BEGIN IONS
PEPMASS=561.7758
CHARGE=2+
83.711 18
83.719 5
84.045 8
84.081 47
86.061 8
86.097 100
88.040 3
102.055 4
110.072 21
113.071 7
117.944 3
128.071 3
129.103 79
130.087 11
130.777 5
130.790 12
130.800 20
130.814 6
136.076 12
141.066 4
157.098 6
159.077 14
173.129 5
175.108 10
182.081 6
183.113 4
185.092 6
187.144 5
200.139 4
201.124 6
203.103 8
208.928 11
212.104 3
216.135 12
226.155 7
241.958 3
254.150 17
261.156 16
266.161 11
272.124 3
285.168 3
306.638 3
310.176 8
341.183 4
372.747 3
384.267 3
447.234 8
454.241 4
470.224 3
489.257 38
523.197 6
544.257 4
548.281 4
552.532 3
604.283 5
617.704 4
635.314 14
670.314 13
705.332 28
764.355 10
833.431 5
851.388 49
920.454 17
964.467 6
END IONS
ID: GTLSESTHKY 99%
Modified residues: none
Monoisotopic mass: 1121.5353 Da
Precursor mass error: +1.6 ppm
Species: Homo sapiens
Neutral mass: 1121.537 Da
Peak annotations: 86.097 [immonium L/I], 851.388 [y7], 84.081 [immonium K-NH3], 110.072 [immonium H], 254.150 [b3-H2O], 635.314 [y5], 159.077 [b2], 136.076 [immonium Y], 764.355 [y6], 310.176 [y2], 447.234 [y3], 84.045 [immonium E-H2O], 182.081 [y1], 964.467 [y8], 548.281 [y4], 102.055 [immonium E], 454.241 [int. STHK], 341.183 [b4-H2O], 141.066 [b2-H2O], 470.224 [b5-H2O]

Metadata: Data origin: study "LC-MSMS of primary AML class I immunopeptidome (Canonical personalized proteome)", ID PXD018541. The sample analysed here came from Homo sapiens. Sample details: material: leukemic blasts; clinical group: acute myeloid leukemia; extract: MHC class I peptides. Digestion protocol: none (no protease). Acquired on Q Exactive HF.